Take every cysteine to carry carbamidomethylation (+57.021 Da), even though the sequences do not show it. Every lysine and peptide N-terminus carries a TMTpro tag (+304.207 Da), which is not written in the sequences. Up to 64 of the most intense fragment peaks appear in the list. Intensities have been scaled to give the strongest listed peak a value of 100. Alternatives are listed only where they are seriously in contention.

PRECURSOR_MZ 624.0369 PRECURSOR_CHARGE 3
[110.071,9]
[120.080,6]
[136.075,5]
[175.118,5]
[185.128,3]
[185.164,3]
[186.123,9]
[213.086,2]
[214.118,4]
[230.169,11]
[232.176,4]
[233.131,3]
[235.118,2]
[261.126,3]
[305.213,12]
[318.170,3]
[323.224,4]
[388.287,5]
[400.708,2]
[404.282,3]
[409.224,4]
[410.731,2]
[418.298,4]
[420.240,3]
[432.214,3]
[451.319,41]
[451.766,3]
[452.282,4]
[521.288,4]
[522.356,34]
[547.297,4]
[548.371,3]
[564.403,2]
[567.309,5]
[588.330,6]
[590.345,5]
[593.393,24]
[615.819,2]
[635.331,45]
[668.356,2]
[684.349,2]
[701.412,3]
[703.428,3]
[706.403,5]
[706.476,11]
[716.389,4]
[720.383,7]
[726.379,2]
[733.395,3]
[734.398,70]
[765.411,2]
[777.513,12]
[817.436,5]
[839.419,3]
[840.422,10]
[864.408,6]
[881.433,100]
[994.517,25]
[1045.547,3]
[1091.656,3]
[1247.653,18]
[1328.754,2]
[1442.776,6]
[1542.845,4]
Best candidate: DTNVM(+15.99)LVALAAK (confidence 99%)
Mods: oxidation on M5; Chemical formula: C70[13C]14H146N16[15N]4O24S; Share of listed intensity explained: 70%; Backbone bonds with an ion: 11 of 11; Protein: Cytoskeleton-associated protein 5 (Ckap5, A2AGT5); Protein positions: 331-342; Observed mass: 1869.089 Da; Residues the ladder does not order: none
Fragment matches: 185.128 -> internal AL, 186.123 -> internal NV-CO, 214.118 -> internal NV, 233.131 -> internal M(+15.99)L-CO, 261.126 -> internal M(+15.99)L, 305.213 -> tag ion, 420.240 -> b1, 451.319 -> y1, 521.288 -> b2, 522.356 -> y2, 593.393 -> y3, 635.331 -> b3, 706.403 -> a4, 706.476 -> y4, 716.389 -> b4-H2O, 734.398 -> b4, 777.513 -> y5, 817.436 -> b5-CH4SO, 864.408 -> b5-NH3, 881.433 -> b5, 994.517 -> b6

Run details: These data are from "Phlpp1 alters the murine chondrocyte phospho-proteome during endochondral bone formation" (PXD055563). Sample from Mus musculus. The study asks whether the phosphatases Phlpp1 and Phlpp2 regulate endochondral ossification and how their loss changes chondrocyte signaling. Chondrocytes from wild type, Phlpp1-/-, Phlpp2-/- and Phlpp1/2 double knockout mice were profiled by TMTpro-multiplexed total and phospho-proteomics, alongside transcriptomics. Sample details: material: chondrocytes; extract: total protein (unenriched); fraction: 10. For digestion, trypsin was used. Data acquired on Orbitrap Fusion Lumos.